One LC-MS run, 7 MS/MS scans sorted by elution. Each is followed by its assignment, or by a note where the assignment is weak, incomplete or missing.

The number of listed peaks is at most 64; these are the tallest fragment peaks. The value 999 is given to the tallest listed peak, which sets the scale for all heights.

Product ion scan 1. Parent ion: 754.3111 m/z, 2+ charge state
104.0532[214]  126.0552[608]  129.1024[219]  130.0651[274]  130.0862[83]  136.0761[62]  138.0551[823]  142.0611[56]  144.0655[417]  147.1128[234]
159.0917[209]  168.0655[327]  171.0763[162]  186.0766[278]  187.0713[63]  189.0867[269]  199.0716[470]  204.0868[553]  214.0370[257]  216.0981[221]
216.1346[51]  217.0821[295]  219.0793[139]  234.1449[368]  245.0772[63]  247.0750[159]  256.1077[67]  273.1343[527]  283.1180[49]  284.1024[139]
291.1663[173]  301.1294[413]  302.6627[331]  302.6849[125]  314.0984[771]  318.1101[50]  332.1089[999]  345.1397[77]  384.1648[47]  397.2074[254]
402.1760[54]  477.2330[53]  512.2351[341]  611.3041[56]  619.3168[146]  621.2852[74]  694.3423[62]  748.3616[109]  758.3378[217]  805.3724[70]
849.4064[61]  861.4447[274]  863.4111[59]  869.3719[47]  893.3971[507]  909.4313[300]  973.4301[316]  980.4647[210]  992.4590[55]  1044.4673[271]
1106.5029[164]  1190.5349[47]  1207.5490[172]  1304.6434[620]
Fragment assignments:
332.1089 → b3
314.0984 → b3-H2O
199.0716 → b2-H2O
234.1449 → y2
973.4301 → y8
909.4313 → y8-CH4SO
217.0821 → b2
1044.4673 → y9
189.0867 → a2
397.2074 → y3
147.1128 → y1
129.1024 → y1-H2O
104.0532 → imm M
980.4647 → y9-CH4SO
130.0862 → y1-NH3
136.0761 → imm Y
216.1346 → y2-H2O
318.1101 → internal DMA
869.3719 → y7-NH3
Candidate: DTDMASEM[+15.9949]VNYSK isolated at M+1
Estimated confidence: probable, 90%
Not ruled out: DTDMASEM[+15.9949]VN[+0.9840]YSK - outside chance, 10%
Calculated mass: 1505.6014 Da | Order not fixed by the main ion series: D1-T2, S6-N10

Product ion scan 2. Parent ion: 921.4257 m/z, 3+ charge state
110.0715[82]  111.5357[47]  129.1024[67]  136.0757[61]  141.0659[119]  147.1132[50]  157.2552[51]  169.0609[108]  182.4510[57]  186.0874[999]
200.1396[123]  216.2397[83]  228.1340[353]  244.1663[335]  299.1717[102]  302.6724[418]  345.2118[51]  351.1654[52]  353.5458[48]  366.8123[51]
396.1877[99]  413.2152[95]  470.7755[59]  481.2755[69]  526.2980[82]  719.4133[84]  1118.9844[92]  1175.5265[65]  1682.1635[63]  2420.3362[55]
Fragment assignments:
186.0874 → b2
228.1340 → internal NL
244.1663 → y2
200.1396 → internal NL-CO
169.0609 → b2-NH3
299.1717 → b3
396.1877 → b4-NH3
413.2152 → b4
1118.9844 → y19²⁺
719.4133 → y6
110.0715 → imm H
526.2980 → b5
129.1024 → y1-H2O
1175.5265 → y20²⁺
136.0757 → imm Y
345.2118 → y3
147.1132 → y1
Candidate: ANLNLGYDYQHGEN[+0.9840]HSNDFINTPK
Estimated confidence: uncertain, 40%
Not ruled out: ANLNLGYDYQHGENHSN[+0.9840]DFINTPK - outside chance, 30%; ANLNLGYDYQ[+0.9840]HGENHSNDFINTPK - outside chance, 10%; other - outside chance, 20%

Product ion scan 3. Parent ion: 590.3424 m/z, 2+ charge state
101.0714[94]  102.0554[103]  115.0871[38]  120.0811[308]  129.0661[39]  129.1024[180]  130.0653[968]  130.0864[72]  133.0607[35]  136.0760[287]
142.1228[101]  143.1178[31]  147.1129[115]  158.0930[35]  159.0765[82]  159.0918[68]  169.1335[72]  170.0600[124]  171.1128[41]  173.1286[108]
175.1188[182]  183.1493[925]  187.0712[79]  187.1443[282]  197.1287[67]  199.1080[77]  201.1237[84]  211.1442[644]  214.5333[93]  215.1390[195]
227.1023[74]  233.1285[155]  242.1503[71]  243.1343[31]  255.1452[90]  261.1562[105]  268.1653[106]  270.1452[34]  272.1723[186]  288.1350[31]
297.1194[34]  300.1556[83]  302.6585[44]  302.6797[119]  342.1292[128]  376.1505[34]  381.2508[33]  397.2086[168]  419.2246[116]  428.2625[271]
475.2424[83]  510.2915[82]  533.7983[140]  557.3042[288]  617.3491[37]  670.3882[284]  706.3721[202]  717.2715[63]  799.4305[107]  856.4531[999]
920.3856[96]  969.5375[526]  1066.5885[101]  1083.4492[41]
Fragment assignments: no assignments
Candidate: unknown

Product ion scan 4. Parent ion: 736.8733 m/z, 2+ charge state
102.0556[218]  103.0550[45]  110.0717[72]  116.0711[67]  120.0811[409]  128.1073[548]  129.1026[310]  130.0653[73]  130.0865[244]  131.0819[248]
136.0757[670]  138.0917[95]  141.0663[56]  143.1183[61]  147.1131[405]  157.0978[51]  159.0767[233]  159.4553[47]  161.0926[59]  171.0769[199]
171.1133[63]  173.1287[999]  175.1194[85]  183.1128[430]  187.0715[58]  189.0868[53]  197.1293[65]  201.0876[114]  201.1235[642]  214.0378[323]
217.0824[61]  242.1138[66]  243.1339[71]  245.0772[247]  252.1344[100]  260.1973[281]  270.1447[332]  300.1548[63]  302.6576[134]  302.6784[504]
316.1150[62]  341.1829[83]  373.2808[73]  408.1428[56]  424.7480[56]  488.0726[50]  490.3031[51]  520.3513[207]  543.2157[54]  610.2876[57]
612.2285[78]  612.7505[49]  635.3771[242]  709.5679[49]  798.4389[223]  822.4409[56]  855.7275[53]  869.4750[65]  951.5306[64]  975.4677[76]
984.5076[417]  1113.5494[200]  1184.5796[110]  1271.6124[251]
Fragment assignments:
173.1287 → a2
136.0757 → imm Y
201.1235 → b2
183.1128 → b2-H2O
984.5076 → y8
120.0811 → imm F
147.1131 → y1
270.1447 → b3-H2O
129.1026 → y1-H2O
260.1973 → y2
1271.6124 → y11
131.0819 → internal SA-CO
245.0772 → internal ED
130.0865 → y1-NH3
635.3771 → y5
159.0767 → internal SA
798.4389 → y6
102.0556 → imm E
520.3513 → y4
1113.5494 → y9
171.0769 → internal TS-H2O
201.0876 → internal AE
1184.5796 → y10
341.1829 → b4-H2O
373.2808 → y3
869.4750 → y7
316.1150 → internal AED
217.0824 → internal ED-CO
161.0926 → internal TS-CO
187.0715 → internal DA
141.0663 → internal SA-H2O
189.0868 → internal TS
Candidate: VTSAEDAYDFILK isolated at M+1
Estimated confidence: secure, 99%
Calculated mass: 1470.7242 Da | Order not fixed by the main ion series: V1-T2

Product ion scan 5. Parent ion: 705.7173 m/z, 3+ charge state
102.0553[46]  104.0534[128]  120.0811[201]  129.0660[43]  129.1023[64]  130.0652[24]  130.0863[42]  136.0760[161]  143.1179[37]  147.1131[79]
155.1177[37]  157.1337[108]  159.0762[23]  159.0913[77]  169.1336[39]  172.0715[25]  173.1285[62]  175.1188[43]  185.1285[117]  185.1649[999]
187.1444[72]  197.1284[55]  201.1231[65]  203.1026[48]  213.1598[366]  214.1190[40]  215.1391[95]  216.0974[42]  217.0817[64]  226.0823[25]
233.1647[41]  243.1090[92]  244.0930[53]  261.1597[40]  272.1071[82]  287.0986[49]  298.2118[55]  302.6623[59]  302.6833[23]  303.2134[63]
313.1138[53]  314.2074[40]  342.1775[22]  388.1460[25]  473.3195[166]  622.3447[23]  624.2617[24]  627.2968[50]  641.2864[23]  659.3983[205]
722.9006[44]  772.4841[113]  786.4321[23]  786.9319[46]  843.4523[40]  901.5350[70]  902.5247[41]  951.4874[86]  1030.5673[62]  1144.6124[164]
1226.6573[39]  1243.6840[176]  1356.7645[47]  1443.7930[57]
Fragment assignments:
185.1649 → a2
213.1598 → b2
659.3983 → y5
1243.6840 → y10
473.3195 → y4
1144.6124 → y9
772.4841 → y6
215.1391 → internal LT
243.1090 → internal NGA
951.4874 → y17²⁺
147.1131 → y1
159.0913 → imm W
187.1444 → internal LT-CO
201.1231 → internal SI
129.1023 → y1-H2O
217.0817 → internal TD
303.2134 → y2
173.1285 → internal SI-CO
1030.5673 → y8
1443.7930 → y12
197.1284 → internal LT-H2O
244.0930 → internal NE
287.0986 → internal DNG
1356.7645 → y11
102.0553 → imm E
786.9319 → y14²⁺ 13C
129.0660 → internal GA
130.0863 → y1-NH3
216.0974 → internal GAS
214.1190 → internal VN
314.2074 → b3
843.4523 → y15²⁺
1226.6573 → y10-NH3
388.1460 → internal TDNG
172.0715 → internal NG
226.0823 → internal NE-H2O
622.3447 → y10²⁺
786.4321 → y14²⁺
159.0762 → internal AS
Candidate: VLTDNGASIVNEEIWGLRK isolated at M+1
Estimated confidence: secure, 99%
Calculated mass: 2113.1168 Da | Order not fixed by the main ion series: V1-L2, G6-A7, G16-L17

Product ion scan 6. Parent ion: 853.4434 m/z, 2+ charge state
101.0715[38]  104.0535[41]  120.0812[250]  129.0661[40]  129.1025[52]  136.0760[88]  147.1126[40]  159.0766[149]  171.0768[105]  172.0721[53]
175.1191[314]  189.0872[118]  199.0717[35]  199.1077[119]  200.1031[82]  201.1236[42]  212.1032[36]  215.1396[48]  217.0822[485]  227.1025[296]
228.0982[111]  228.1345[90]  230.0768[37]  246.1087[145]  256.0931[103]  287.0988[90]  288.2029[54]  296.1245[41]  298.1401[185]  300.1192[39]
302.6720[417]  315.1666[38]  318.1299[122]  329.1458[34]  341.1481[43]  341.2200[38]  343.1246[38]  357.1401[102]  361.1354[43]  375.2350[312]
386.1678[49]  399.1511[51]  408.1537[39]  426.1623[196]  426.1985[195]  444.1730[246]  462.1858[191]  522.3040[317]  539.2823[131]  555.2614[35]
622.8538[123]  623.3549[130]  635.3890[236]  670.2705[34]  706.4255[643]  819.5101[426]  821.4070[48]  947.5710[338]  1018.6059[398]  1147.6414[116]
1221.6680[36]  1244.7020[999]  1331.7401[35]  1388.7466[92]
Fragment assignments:
1244.7020 → y11
706.4255 → y6
217.0822 → b2
819.5101 → y7
1018.6059 → y9
947.5710 → y8
522.3040 → y4
375.2350 → y3
227.1025 → internal PE
120.0812 → imm F
444.1730 → b5-H2O
635.3890 → y5
426.1985 → internal PEAQ
462.1858 → b5
298.1401 → internal PEA
159.0766 → internal TG
246.1087 → internal TGS
539.2823 → internal PEAQI
623.3549 → y11²⁺ 13C
622.8538 → y11²⁺
318.1299 → b3
199.1077 → internal PE-CO
189.0872 → a2
1147.6414 → y10
228.0982 → internal TGS-H2O
357.1401 → b4-H2O
1388.7466 → y13
200.1031 → internal AQ
288.2029 → y2
361.1354 → internal DTGS
300.1192 → b3-H2O
101.0715 → imm Q
199.0717 → b2-H2O
1331.7401 → y12
329.1458 → internal EAQ
670.2705 → b7-H2O
Candidate: TDTGSPEAQIALFSVR[+14.0157]
Estimated confidence: uncertain, 40%
Not ruled out: other - uncertain, 60%

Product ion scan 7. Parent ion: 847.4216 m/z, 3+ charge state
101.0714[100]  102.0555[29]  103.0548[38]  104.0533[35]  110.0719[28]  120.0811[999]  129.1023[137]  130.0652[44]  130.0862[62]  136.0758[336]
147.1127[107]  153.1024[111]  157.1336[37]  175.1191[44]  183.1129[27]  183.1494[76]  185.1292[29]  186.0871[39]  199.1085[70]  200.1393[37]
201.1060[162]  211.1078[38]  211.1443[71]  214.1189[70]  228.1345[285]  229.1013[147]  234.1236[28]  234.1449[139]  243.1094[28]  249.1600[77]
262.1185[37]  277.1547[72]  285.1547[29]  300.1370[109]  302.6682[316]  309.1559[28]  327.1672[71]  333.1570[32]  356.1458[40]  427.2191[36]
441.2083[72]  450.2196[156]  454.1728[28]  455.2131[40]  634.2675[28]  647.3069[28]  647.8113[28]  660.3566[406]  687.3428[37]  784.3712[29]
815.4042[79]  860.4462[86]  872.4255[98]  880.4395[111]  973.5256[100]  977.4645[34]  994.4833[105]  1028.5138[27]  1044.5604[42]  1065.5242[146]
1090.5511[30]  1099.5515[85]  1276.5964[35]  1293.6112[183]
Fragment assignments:
120.0811 → imm F
660.3566 → y6
136.0758 → imm Y
228.1345 → b2
1293.6112 → y12
201.1060 → internal PM-CO
450.2196 → y4
229.1013 → internal PM
1065.5242 → y10
234.1449 → y2
129.1023 → y1-H2O
880.4395 → y8
300.1370 → internal PMA
147.1127 → y1
994.4833 → y9
101.0714 → imm Q
1099.5515 → b10
815.4042 → b7
183.1494 → internal PI-CO
441.2083 → internal NPTQ
327.1672 → internal PTQ
211.1443 → internal PI
214.1189 → internal VN
199.1085 → internal PT
130.0862 → y1-NH3
186.0871 → internal NA
211.1078 → b2-NH3
200.1393 → a2
687.3428 → internal PTQNFV
262.1185 → internal NF
427.2191 → internal PISE
1276.5964 → y12-NH3
104.0533 → imm M
977.4645 → y9-NH3
333.1570 → internal NAF
285.1547 → internal VNA
102.0555 → imm E
234.1236 → internal NF-CO
634.2675 → internal PMANGY
243.1094 → internal QN
647.8113 → y12²⁺ 13C
309.1559 → internal PTQ-H2O
647.3069 → y12²⁺
1028.5138 → b9
Candidate: INPTQNFVNAFPMANGYPISESK isolated at M+1
Estimated confidence: secure, 99%
Calculated mass: 2538.2213 Da | Order not fixed by the main ion series: I1-N2, P3-F7, V8-N9, P12-M13, G16-Y17, P18-I19, S20-E21

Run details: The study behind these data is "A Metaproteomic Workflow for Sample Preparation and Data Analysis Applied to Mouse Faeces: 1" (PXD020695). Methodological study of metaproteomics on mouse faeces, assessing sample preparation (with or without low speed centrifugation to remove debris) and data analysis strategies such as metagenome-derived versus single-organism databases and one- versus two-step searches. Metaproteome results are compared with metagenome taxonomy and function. Sample conditions: organism: mouse gut metagenome; material: faeces. Protein digestion was performed with trypsin. Mass spectrometer Q Exactive HF, fragmentation HCD.